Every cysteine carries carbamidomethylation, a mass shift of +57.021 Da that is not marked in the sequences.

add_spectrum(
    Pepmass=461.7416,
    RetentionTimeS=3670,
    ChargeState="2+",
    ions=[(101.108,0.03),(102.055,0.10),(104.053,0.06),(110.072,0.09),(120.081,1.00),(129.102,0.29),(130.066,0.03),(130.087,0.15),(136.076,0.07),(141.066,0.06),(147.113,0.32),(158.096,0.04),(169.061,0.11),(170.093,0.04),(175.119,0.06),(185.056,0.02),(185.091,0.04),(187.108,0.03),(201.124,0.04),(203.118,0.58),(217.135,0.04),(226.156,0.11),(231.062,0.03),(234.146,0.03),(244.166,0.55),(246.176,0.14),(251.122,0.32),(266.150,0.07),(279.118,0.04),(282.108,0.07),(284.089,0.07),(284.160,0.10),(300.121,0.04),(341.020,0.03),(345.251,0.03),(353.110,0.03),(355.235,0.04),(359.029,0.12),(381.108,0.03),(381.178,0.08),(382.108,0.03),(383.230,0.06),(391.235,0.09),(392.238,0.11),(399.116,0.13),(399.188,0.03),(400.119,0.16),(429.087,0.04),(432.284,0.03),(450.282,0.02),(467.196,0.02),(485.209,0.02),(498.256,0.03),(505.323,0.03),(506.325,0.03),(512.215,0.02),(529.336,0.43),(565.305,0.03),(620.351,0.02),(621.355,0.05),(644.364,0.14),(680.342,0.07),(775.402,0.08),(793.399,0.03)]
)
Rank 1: FMDPSVVK (0.90)
Molecular formula: C42H67N9O12S; Theoretical neutral mass: 921.4630 Da; Mass error: +6.1 ppm; Explained intensity: 48%; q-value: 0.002; Source protein: Bm cdc2 (693060, O17507); Species: Bombyx mori; Observed mass: 921.469 Da; Order taken from the database: none
Assignments: imm(K) = 101.108 | imm(M) = 104.053 | imm(F) = 120.081 | y1-H2O = 129.102 | y1-NH3 = 130.087 | y1 = 147.113 | a2 = 251.122 | int PSV-H2O = 266.150 | b2 = 279.118 | int DPS-H2O = 282.108 | int PSV = 284.160 | int DPS = 300.121 | y3 = 345.251 | int PSVV = 383.230 | int DPSV = 399.188 | y4 = 432.284 | y5 = 529.336 | y6 = 644.364 | y7 = 775.402

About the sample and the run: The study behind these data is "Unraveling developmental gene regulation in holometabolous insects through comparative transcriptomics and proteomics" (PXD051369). Organism(s): Bombyx mori. Experimental condition: material: whole animal; time: egg, freshly laid (white); stage: egg. Protease used: trypsin. The instrument in this experiment was Orbitrap Exploris 480; ions were fragmented by HCD.